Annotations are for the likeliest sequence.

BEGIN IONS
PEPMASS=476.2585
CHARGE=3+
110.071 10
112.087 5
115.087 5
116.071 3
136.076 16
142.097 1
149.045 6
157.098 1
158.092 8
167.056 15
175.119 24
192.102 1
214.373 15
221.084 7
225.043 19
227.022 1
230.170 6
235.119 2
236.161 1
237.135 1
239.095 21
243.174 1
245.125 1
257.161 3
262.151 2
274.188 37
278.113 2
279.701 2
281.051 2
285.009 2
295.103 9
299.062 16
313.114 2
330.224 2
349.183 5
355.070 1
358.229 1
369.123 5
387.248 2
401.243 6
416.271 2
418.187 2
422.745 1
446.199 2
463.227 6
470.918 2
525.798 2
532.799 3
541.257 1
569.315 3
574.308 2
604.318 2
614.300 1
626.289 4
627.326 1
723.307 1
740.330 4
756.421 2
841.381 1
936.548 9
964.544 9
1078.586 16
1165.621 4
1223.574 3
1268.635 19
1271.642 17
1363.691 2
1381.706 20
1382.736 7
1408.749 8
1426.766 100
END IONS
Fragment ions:
* 112.087 = imm. R-NH3
* 136.076 = imm. Y
* 158.092 = y1-NH3
* 175.119 = y1
* 230.170 = tag ion
* 243.174 = b2++
* 245.125 = y2-NH3
* 262.151 = y2
* 349.183 = y3
* 401.243 = b5++
* 446.199 = y4-NH3
* 463.227 = y4
* 574.308 = b8-H2O++
* 626.289 = y5
* 723.307 = y6-NH3
* 740.330 = y6
* 841.381 = y7
* 936.548 = a6
* 964.544 = b6
* 1078.586 = b7
* 1165.621 = b8
* 1426.766 = precursor
Leading candidate: (tmt)-AR(me2)TTNYNSSR
ID confidence: high
PTMs: a TMT 6/10/11-plex tag on the N-terminus and dimethylation on R2
Monoisotopic mass: 1425.7527 Da
Bond coverage: 8 of 9
Neutral mass: 1425.754 Da
Order taken from the database: A1-R2

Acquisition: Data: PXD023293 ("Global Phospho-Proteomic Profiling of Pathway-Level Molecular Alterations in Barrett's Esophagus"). Species sampled: Homo sapiens. Sample details: material: esophageal biopsy; multiplexed: Barrett's esophagus, paired adjacent normal and non-Barrett's control biopsies. Proteolysis was carried out with trypsin. Acquisition was done on Q Exactive HF-X. Fragment peaks have been charge-reduced to 1+ wherever their charge could be determined.